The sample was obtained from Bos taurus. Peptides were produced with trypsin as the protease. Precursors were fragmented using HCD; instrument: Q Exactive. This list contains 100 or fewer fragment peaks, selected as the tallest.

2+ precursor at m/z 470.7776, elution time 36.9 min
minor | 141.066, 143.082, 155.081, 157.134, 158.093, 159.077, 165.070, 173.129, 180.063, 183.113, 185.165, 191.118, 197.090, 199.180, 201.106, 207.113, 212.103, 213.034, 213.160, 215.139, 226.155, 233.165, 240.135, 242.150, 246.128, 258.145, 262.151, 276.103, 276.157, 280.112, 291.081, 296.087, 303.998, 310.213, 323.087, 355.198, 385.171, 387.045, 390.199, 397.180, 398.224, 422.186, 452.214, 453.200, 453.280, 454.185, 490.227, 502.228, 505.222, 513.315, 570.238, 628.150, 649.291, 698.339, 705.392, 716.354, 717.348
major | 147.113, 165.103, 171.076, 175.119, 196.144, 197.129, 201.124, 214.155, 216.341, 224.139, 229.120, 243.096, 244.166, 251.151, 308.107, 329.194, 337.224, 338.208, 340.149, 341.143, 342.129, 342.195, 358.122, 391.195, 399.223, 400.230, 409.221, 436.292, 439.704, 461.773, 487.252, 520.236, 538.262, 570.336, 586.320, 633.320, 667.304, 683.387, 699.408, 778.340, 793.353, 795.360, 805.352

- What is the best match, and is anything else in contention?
  QLIVPNEK (firm)

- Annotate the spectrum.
  147.11 (y1), 276.16 (y2), 390.20 (y3), 487.25 (y4), 586.32 (y5), 699.41 (y6), 242.15 (b2), 258.15 (y2-H2O), 224.14 (b2-H2O), 337.22 (b3-H2O), 338.21 (b3-NH3), 436.29 (b4-H2O), 214.16 (a2), 461.77 (p-H2O^2), 310.21 (int(IVP))

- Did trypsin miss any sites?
  None were missed.

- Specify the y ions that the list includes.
  y1, y2, y3, y4, y5 and y6.